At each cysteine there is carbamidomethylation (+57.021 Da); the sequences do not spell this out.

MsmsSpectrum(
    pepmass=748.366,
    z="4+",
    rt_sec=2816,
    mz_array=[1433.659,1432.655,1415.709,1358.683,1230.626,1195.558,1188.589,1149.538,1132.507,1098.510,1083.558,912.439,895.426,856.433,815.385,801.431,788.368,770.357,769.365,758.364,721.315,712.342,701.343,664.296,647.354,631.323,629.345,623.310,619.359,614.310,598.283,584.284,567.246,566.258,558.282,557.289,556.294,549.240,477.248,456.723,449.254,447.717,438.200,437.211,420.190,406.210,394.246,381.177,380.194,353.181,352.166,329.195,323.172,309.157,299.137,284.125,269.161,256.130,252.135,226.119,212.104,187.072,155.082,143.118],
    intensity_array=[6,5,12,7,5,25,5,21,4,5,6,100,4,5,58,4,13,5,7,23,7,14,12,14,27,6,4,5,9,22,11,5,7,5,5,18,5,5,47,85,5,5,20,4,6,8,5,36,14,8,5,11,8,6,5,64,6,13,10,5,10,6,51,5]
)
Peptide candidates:
* GLPGPPGAPGPQGFQGPPGEPGEPGGSGPMGPR - highly likely
Modified residues: none; Chemical formula: C131H196N38O41S; Calculated mass: 2989.4141 Da; Intensity explained: 81%; Bond coverage: 15 of 32; Observed mass: 2989.435 Da; Order not shown by the fragments: G1-A8, P9-G10, P11-G13, P17-E20, G22-E23, P29-M30, G31-R33
Annotated peaks:
143.118: a2
155.082: PG internal
187.072: GE internal
212.104: PGG internal
226.119: PQ internal
252.135: PGP internal
284.125: PGE internal
299.137: PGGS internal
309.157: GPPG internal
323.172: PPGA internal
329.195: y3
380.194: PGPQ internal
381.177: PPGE internal
406.210: PGPPG internal
438.200: PGEPG internal
447.717: y10-H2O++
456.723: y10++
477.248: PGPPGA internal
557.289: y5
567.246: PGEPGE internal
584.284: PGPQGF internal
598.283: y13++
614.310: y6
619.359: a8
629.345: b8-H2O
647.354: b8
701.343: y7
758.364: y8
788.368: y17++
801.431: b10
815.385: y9
912.439: y10
1083.558: b13
1098.510: y12
1195.558: y13
1230.626: b14
1358.683: b15
1415.709: b16

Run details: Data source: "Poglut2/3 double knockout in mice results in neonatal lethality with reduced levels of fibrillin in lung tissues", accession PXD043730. The sample material stems from Mus musculus. The protein sample was treated with trypsin for digestion. Which instrument and fragmentation? Q Exactive and HCD.